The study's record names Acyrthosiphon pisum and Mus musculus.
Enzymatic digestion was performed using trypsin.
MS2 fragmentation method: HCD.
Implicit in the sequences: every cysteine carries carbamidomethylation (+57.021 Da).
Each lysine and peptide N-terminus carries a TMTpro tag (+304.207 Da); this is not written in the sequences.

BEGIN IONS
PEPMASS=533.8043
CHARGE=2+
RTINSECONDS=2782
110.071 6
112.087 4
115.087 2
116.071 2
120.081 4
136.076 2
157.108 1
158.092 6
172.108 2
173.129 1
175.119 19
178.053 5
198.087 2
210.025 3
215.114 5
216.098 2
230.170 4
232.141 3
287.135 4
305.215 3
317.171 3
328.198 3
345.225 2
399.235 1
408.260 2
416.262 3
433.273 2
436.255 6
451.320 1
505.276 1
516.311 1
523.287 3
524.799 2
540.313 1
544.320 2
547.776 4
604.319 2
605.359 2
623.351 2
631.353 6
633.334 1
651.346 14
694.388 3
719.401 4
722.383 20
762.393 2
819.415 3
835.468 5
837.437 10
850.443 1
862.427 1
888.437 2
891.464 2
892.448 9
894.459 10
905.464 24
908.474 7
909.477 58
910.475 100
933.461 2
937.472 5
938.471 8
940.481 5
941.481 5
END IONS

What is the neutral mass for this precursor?
It comes to 1065.594 Da, via (m/z − 1.00728) × 2.

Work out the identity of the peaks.
mz,ion
175.12,y1
232.14,y2
345.23,y3
416.26,y4
544.32,y5
631.35,y6
436.26,b1
523.29,b2
651.35,b3
722.38,b4
835.47,b5
157.11,y1-18
158.09,y1-17
215.11,y2-17
328.20,y3-17
399.24,y4-17
505.28,b2-18
633.33,b3-18
408.26,a1
623.35,a3
694.39,a4
524.80,p-18^2
287.14,int. SQA
112.09,imm(R-17)
305.22,intact tag

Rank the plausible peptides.
  MSQALGR (prob. 99%)

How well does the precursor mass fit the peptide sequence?
Theory gives m/z 533.8036; the error is then +1.4 ppm.